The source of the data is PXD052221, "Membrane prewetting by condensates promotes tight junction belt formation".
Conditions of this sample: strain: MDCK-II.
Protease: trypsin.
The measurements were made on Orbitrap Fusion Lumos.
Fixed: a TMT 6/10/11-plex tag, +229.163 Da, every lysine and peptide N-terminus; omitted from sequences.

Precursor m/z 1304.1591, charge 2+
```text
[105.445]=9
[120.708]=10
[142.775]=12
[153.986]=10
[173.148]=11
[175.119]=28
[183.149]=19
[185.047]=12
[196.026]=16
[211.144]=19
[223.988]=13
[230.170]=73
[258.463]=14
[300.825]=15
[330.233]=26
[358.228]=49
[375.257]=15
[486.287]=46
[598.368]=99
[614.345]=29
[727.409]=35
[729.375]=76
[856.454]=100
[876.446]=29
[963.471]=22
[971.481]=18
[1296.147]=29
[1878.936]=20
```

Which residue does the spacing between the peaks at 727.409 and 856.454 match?
The residue mass of glutamate (E) is 129.043, which matches the gap of 129.045.

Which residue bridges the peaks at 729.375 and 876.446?
A residue mass of 147.068, that of phenylalanine (F), matches the observed gap of 147.071.

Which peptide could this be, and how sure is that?
QQQDFSASSTTILDEEPIVNR [confident, 99%]

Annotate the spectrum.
[(175.119, "y1"), (183.149, "int. PI-28"), (211.144, "int. PI"), (230.170, "whole tag"), (330.233, "a1"), (358.228, "b1"), (486.287, "b2"), (598.368, "y5"), (614.345, "b3"), (727.409, "y6"), (729.375, "b4"), (856.454, "y7"), (876.446, "b5"), (963.471, "b6"), (971.481, "y8"), (1878.936, "y17")]